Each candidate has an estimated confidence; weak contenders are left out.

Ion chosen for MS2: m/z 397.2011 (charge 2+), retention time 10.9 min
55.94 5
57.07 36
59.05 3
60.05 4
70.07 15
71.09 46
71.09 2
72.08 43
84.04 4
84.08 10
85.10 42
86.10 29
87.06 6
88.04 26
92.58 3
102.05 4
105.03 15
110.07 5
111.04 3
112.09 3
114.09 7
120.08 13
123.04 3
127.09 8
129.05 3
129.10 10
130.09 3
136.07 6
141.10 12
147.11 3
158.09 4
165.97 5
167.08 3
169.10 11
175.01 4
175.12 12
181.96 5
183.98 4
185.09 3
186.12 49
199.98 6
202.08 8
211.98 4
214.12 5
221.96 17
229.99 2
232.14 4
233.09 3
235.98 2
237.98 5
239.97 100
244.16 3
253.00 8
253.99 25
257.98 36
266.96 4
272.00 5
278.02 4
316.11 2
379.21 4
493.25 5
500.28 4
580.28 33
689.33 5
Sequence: NVSNFGR
Estimated probability: 70%
Close rivals: none
Ions assigned:
  175.12 y1
  232.14 y2
  379.21 y3
  493.25 y4
  580.28 y5
  214.12 b2
  158.09 y1-NH3
  87.06 a1
  186.12 a2
  60.05 S immonium
  72.08 V immonium
  112.09 R-NH3 immonium
  120.08 F immonium

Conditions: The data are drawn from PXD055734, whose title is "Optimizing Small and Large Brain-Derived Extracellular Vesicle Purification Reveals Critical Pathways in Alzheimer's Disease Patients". Sample: Homo sapiens. Conditions of this sample: material: brain-derived extracellular vesicles (prefrontal cortex, post-mortem); clinical group: non-demented control; extract: enriched-small extracellular vesicles; brain dissociation enzyme: collagenase. The peptides come from proteins digested with trypsin. Acquisition details: instrument Q Exactive, fragmentation HCD.